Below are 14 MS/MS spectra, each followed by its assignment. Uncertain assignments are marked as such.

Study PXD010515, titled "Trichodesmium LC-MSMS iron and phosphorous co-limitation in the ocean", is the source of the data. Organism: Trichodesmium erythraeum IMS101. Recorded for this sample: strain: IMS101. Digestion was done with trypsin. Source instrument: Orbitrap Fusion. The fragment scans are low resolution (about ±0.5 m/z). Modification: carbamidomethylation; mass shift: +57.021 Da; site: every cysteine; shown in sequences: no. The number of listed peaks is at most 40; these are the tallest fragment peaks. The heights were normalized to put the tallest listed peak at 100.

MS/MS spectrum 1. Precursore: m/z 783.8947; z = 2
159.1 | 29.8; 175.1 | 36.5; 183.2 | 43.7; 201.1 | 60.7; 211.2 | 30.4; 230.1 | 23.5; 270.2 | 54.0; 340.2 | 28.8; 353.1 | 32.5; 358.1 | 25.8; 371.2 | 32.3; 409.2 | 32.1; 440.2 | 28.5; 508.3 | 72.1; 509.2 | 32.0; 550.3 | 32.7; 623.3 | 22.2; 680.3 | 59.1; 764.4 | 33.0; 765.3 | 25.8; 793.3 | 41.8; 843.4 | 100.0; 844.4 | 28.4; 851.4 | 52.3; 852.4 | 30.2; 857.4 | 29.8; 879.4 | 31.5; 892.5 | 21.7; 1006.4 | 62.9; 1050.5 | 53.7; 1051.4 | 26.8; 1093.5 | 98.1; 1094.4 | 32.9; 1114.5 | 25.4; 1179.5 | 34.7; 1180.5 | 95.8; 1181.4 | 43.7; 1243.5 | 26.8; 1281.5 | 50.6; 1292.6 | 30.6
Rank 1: LPLEGTVFVSM[Oxidation]SDR
Match confidence: 90%
Lower-ranked matches: none
Matched intensity: 12% | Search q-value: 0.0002 | Protein: Carbamoyl phosphate synthase large chain (carB, Q110M4) | Location: 944-957 | Organism: Trichodesmium erythraeum
Explained peaks: 175.1 = y1 | 183.2 = a2 | 211.2 = b2 | 857.4 = y7 | 1114.5 = y10 | 1243.5 = y11

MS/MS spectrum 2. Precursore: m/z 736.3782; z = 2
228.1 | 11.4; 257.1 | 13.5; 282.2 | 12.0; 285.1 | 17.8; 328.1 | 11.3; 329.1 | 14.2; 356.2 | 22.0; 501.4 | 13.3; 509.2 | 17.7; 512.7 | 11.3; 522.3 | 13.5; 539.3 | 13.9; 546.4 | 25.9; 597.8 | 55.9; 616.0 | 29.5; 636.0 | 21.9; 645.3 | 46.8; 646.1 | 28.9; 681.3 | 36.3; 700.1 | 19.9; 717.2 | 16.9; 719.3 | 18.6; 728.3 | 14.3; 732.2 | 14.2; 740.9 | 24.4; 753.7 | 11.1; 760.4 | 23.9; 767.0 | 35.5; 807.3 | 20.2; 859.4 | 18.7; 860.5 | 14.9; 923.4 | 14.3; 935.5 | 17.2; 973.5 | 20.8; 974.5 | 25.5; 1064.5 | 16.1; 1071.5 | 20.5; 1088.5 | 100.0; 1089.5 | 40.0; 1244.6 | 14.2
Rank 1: AGVGVDNVDVQAATR
Match confidence: 99%
Lower-ranked matches: none
Matched intensity: 42% | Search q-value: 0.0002 | Protein: D-3-phosphoglycerate dehydrogenase (Tery_4196, Q10X24) | Location: 70-84 | Organism: Trichodesmium erythraeum
Explained peaks: 228.1 = b3 | 257.1 = a4 | 285.1 = b4 | 329.1 = y3-H2O | 356.2 = a5 | 546.4 = y5 | 645.3 = y6 | 760.4 = y7 | 859.4 = y8 | 973.5 = y9 | 1071.5 = y10-NH3 | 1088.5 = y10 | 1089.5 = y10 13C | 1244.6 = y12

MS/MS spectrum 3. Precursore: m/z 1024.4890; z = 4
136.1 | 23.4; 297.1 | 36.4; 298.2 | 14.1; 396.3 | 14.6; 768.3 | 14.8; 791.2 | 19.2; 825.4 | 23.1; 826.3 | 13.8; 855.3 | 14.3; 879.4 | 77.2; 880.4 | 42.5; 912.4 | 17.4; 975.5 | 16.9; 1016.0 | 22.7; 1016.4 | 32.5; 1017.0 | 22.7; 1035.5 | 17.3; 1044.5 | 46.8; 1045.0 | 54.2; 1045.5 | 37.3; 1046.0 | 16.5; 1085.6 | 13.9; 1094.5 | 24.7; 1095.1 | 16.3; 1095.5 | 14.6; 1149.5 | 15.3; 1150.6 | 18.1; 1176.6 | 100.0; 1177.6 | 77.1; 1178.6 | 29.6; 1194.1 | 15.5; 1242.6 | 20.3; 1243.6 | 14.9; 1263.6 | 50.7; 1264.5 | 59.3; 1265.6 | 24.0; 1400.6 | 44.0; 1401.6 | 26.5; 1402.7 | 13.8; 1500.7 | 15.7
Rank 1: SNNETLM[Oxidation]QLTDADYPAQVGPGVYDVHSPSIPTTEYLR
Match confidence: 90%
Lower-ranked matches: none
Matched intensity: 58% | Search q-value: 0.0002 | Protein: 5-methyltetrahydropteroyltriglutamate--homocysteine methyltransferase (metE, Q117R7) | Location: 660-696 | Organism: Trichodesmium erythraeum
Explained peaks: 136.1 = Y immonium | 855.3 = b15^2 | 879.4 = y7 | 880.4 = y7 13C | 975.5 = y8-NH3 | 1016.4 = y18^2 | 1017.0 = y28^3 | 1035.5 = y19-H2O^2 | 1045.0 = y19^2 | 1094.5 = y20^2 | 1150.6 = b22-H2O^2 | 1176.6 = y10 | 1177.6 = y10 13C | 1194.1 = y22^2 | 1242.6 = y23^2 | 1263.6 = y11 | 1400.6 = y12 | 1401.6 = y12 13C

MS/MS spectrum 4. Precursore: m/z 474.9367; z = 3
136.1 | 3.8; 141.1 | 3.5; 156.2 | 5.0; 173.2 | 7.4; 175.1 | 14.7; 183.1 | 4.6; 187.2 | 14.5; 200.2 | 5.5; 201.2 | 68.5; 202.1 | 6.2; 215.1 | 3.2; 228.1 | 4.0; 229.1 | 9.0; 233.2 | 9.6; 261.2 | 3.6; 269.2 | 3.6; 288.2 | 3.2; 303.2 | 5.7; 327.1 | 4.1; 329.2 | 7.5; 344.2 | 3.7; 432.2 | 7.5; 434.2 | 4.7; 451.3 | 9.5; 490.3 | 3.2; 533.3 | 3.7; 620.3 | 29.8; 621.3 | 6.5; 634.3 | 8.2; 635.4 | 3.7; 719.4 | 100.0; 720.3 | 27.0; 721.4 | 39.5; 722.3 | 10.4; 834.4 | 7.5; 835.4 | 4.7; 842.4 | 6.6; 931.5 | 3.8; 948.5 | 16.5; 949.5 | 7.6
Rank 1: LFTINISTTEKR
Match confidence: 99%
Lower-ranked matches: none
Matched intensity: 31% | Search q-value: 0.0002 | Protein: Photosystem II oxygen evolving complex protein PsbP (Tery_0164, Q11A16) | Location: 151-162 | Organism: Trichodesmium erythraeum
Explained peaks: 175.1 = y1 | 233.2 = a2 | 261.2 = b2 | 303.2 = y2 | 344.2 = b3-H2O | 432.2 = y3 | 533.3 = y4 | 634.3 = y5 | 635.4 = y5 13C | 721.4 = y6 | 722.3 = y6 13C | 834.4 = y7 | 835.4 = y7 13C | 931.5 = y8-NH3 | 948.5 = y8 | 949.5 = y8 13C

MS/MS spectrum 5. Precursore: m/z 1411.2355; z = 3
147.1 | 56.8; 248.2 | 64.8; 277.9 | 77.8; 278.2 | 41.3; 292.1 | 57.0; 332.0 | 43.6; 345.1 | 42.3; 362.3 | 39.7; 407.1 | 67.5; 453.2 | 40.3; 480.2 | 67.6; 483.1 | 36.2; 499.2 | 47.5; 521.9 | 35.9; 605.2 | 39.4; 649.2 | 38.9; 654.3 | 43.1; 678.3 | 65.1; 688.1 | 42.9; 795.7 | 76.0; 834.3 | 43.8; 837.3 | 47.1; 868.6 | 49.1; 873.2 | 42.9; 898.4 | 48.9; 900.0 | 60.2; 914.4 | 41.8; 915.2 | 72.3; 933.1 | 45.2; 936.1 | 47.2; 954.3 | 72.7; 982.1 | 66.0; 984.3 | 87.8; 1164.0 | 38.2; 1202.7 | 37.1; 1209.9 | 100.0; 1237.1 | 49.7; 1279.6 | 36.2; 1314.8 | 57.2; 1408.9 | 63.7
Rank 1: NYETENYDQDQGSQNYQYQSSENYQDQGSDNYQTK
Match confidence: 60%
Lower-ranked matches: another sequence or form (confidence 40%)
Explained peaks: 147.1 = y1 | 248.2 = y2 | 277.9 = b2 | 407.1 = b3 | 914.4 = b7

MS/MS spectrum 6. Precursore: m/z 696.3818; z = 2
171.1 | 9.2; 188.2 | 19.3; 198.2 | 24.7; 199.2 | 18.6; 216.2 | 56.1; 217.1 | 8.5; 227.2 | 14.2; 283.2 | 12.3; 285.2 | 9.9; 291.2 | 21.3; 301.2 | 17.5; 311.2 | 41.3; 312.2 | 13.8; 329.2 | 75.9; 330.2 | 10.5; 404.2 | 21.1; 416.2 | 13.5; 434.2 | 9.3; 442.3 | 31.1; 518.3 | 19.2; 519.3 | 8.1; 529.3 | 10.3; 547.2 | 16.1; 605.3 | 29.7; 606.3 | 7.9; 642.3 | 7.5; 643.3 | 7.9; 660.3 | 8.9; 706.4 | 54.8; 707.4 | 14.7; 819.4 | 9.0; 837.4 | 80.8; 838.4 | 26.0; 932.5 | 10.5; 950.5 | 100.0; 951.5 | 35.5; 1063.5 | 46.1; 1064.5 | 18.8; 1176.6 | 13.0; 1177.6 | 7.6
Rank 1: NTLIIMTSNIGSK
Match confidence: 99%
Lower-ranked matches: none
Matched intensity: 82% | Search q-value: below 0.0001 | Protein: ATPase AAA-2 (Tery_2437, Q112C2) | Location: 652-664 | Organism: Trichodesmium erythraeum
Explained peaks: 188.2 = a2 | 198.2 = b2-H2O | 216.2 = b2 | 291.2 = y3 | 301.2 = a3 | 311.2 = b3-H2O | 329.2 = b3 | 404.2 = y4 | 442.3 = b4 | 518.3 = y5 | 519.3 = y5 13C | 605.3 = y6 | 606.3 = y6 13C | 706.4 = y7 | 707.4 = y7 13C | 819.4 = y8-H2O | 837.4 = y8 | 838.4 = y8 13C | 932.5 = y9-H2O | 950.5 = y9 | 951.5 = y9 13C | 1063.5 = y10 | 1064.5 = y10 13C | 1176.6 = y11 | 1177.6 = y11 13C

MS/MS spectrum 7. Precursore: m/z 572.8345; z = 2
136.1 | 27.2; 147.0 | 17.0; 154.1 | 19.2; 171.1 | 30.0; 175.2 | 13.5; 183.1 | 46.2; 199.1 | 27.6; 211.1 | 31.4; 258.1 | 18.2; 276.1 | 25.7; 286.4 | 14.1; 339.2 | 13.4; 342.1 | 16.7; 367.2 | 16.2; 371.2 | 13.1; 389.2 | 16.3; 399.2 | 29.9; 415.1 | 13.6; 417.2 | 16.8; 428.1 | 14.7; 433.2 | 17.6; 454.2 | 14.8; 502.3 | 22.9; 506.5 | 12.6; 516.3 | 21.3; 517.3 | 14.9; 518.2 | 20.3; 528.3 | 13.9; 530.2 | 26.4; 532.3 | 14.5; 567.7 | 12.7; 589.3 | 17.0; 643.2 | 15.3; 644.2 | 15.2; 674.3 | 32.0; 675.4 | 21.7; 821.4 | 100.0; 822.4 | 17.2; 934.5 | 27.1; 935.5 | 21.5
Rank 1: LPIFGDILEK
Match confidence: 99%
Lower-ranked matches: none
Matched intensity: 47% | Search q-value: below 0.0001 | Protein: Type II secretion system protein (Tery_1745, Q114R9) | Location: 232-241 | Organism: Trichodesmium erythraeum
Explained peaks: 147.0 = y1 | 183.1 = a2 | 211.1 = b2 | 258.1 = y2-H2O | 276.1 = y2 | 371.2 = y3-H2O | 389.2 = y3 | 502.3 = y4 | 516.3 = y9^2 | 528.3 = b5 | 643.2 = b6 | 674.3 = y6 | 821.4 = y7 | 822.4 = y7 13C | 934.5 = y8

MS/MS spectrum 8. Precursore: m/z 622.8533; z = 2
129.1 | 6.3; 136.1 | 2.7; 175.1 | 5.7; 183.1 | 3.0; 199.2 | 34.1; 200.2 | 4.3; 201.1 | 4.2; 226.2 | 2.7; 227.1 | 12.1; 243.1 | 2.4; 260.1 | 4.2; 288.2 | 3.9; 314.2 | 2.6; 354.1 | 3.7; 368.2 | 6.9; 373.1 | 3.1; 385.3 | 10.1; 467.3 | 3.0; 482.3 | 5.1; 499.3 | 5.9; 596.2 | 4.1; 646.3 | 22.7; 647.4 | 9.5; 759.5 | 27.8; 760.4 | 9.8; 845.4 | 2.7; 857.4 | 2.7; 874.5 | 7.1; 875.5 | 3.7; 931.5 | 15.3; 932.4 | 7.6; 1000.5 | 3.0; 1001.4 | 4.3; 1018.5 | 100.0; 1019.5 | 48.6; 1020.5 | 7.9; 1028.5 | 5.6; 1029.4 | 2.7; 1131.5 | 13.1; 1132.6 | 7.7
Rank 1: ILSGDIFNPIR
Match confidence: 99%
Lower-ranked matches: none
Matched intensity: 86% | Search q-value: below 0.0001 | Protein: Uncharacterized protein (Tery_1093, Q116W5) | Location: 893-903 | Organism: Trichodesmium erythraeum
Explained peaks: 175.1 = y1 | 199.2 = a2 | 227.1 = b2 | 288.2 = y2 | 314.2 = b3 | 354.1 = b4-NH3 | 368.2 = y3-NH3 | 385.3 = y3 | 482.3 = y4-NH3 | 499.3 = y4 | 646.3 = y5 | 647.4 = y5 13C | 759.5 = y6 | 760.4 = y6 13C | 857.4 = y7-NH3 | 874.5 = y7 | 875.5 = y7 13C | 931.5 = y8 | 932.4 = y8 13C | 1000.5 = y9-H2O | 1001.4 = y9-NH3 | 1018.5 = y9 | 1019.5 = y9 13C | 1131.5 = y10 | 1132.6 = y10 13C

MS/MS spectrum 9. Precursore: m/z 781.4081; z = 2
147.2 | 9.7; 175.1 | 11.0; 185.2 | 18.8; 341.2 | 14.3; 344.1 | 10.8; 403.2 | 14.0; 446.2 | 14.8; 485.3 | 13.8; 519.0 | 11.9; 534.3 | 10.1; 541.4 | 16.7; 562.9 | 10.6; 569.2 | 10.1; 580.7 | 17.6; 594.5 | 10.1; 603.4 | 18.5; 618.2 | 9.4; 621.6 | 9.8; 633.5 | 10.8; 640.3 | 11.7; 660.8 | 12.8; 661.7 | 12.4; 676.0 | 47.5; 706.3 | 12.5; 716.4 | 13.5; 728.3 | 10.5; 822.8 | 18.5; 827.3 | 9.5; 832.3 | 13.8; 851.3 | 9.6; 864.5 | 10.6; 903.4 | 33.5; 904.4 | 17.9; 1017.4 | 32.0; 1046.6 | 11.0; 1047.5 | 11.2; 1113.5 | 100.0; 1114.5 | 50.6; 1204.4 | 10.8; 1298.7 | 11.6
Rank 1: IEDGTTTQLSQQIK
Match confidence: 90%
Lower-ranked matches: none
Matched intensity: 9% | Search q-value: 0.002 | Protein: Tetratricopeptide TPR_2 (Tery_2671, Q111G1) | Location: 441-454 | Organism: Trichodesmium erythraeum
Explained peaks: 147.2 = y1 | 603.4 = y5 | 716.4 = y6 | 1046.6 = y9 or b10 | 1204.4 = y11

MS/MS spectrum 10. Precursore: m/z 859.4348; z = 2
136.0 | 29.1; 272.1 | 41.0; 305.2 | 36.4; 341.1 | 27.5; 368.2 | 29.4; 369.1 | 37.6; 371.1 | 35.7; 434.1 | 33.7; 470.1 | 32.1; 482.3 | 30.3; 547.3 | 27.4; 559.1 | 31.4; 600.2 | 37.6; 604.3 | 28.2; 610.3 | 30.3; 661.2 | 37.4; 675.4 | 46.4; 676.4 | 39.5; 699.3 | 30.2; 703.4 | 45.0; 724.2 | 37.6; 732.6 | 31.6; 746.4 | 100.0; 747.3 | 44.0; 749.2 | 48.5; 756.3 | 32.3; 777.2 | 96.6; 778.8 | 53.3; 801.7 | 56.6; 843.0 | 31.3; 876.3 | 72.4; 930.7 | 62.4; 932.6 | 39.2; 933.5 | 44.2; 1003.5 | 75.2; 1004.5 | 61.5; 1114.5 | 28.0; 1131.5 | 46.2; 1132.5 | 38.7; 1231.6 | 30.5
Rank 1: GDVSEVQASVAAGIESAK
Match confidence: 99%
Lower-ranked matches: none
Matched intensity: 38% | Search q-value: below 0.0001 | Protein: Carboxysome shell protein CcmK (ccmK, Q10XY0) | Location: 48-65 | Organism: Trichodesmium erythraeum
Explained peaks: 272.1 = b3 | 305.2 = y3 | 341.1 = b4-H2O | 434.1 = y4 | 470.1 = b5-H2O | 547.3 = y5 | 604.3 = y6 | 675.4 = y7 | 746.4 = y8 | 747.3 = y8 13C | 932.6 = y10 | 1003.5 = y11 | 1114.5 = b12 | 1131.5 = y12 | 1132.5 = y12 13C

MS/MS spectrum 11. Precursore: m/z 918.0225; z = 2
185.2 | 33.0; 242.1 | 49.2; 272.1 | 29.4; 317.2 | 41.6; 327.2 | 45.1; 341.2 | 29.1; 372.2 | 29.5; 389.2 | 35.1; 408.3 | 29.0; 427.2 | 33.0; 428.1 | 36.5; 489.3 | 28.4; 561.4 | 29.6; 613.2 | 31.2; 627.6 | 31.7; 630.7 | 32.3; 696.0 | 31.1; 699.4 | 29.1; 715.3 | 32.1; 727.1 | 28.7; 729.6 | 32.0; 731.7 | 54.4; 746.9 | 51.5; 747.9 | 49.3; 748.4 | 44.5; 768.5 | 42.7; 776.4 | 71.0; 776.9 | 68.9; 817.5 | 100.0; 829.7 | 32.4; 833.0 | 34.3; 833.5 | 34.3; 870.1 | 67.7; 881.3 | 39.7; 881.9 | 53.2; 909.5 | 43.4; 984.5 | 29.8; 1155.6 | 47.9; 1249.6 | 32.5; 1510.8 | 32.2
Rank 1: LGLGPTNEERPILQGLK
Match confidence: 90%
Lower-ranked matches: none
Matched intensity: 28% | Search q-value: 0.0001 | Protein: DUF2854 domain-containing protein (Tery_3542, Q10YP5) | Location: 106-122 | Organism: Trichodesmium erythraeum
Explained peaks: 242.1 = y2-H2O | 317.2 = y3 | 341.2 = b4 | 427.2 = y4-H2O | 696.0 = b13^2 | 699.4 = y12^2 | 748.4 = y13^2 | 768.5 = y7 | 776.4 = y14^2 | 833.5 = y15^2 | 909.5 = prec-H2O^2

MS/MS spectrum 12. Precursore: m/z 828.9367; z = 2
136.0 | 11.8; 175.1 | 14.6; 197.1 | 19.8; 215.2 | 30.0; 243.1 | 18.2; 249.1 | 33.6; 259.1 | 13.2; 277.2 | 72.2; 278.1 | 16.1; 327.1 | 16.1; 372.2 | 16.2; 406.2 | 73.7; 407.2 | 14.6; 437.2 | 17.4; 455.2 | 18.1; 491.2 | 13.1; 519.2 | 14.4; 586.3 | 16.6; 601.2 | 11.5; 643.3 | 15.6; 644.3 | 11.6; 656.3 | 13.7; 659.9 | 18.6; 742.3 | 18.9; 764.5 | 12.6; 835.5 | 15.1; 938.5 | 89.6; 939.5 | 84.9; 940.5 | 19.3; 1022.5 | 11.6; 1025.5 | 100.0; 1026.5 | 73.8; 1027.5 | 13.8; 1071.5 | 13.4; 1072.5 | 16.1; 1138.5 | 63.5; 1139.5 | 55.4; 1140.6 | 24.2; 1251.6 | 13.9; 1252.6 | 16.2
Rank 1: FEEILSPVVGTFYR
Match confidence: 99%
Lower-ranked matches: none
Matched intensity: 63% | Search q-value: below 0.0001 | Protein: Biotin carboxyl carrier protein of acetyl-CoA carboxylase (Tery_1314, Q116D5) | Location: 89-102 | Organism: Trichodesmium erythraeum
Explained peaks: 136.0 = Y immonium | 175.1 = y1 | 249.1 = a2 | 259.1 = b2-H2O | 277.2 = b2 | 406.2 = b3 | 407.2 = b3 13C | 491.2 = a4 | 519.2 = b4 | 586.3 = y4 | 643.3 = y5 | 742.3 = y6 | 938.5 = y8 | 1025.5 = y9 | 1026.5 = y9 13C | 1071.5 = b10 | 1138.5 = y10 | 1139.5 = y10 13C | 1251.6 = y11

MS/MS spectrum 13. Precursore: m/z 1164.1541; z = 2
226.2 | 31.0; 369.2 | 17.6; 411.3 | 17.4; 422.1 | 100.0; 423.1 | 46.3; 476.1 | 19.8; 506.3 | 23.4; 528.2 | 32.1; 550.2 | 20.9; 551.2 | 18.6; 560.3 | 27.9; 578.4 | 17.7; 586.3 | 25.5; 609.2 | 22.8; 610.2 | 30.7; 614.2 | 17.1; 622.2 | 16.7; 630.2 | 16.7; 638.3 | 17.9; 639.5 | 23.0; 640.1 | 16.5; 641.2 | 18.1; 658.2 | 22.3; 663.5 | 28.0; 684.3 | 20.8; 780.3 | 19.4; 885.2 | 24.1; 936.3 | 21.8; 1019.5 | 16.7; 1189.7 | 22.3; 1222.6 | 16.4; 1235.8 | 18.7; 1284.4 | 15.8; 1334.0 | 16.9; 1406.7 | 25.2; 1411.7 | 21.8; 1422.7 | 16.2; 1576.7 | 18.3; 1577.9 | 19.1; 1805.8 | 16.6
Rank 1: IPIVESIVADSGVANAVSGIIFR
Match confidence: 60%
Lower-ranked matches: another sequence or form (confidence 40%)
Explained peaks: 639.5 = b6 | 1019.5 = b10-H2O

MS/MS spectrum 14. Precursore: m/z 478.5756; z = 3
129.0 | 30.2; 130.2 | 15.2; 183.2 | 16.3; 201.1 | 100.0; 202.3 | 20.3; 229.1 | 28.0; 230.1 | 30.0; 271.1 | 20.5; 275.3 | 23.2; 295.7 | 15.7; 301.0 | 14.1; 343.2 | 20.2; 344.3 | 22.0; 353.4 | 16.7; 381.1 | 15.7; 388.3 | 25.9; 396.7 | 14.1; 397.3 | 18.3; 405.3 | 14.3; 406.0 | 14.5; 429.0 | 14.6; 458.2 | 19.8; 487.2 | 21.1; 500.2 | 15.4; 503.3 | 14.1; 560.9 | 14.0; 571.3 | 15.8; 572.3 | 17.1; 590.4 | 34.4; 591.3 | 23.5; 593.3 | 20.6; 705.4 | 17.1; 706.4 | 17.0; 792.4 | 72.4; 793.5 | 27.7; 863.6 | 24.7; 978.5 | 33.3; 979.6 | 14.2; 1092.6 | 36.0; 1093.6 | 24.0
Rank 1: IDINDASDSDLKK
Match confidence: 99%
Lower-ranked matches: none
Matched intensity: 62% | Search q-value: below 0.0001 | Protein: Helix-hairpin-helix domain-containing protein (Tery_2786, Q110V7) | Location: 54-66 | Organism: Trichodesmium erythraeum
Explained peaks: 129.0 = y1-H2O | 201.1 = a2 | 229.1 = b2 | 275.3 = y2 | 295.7 = y5^2 | 344.3 = y6-H2O^2 | 353.4 = y6^2 | 388.3 = y3 | 396.7 = y7^2 | 503.3 = y4 | 571.3 = b5 | 590.4 = y5 | 705.4 = y6 | 792.4 = y7 | 793.5 = y7 13C | 863.6 = y8 | 978.5 = y9 | 979.6 = y9 13C | 1092.6 = y10 | 1093.6 = y10 13C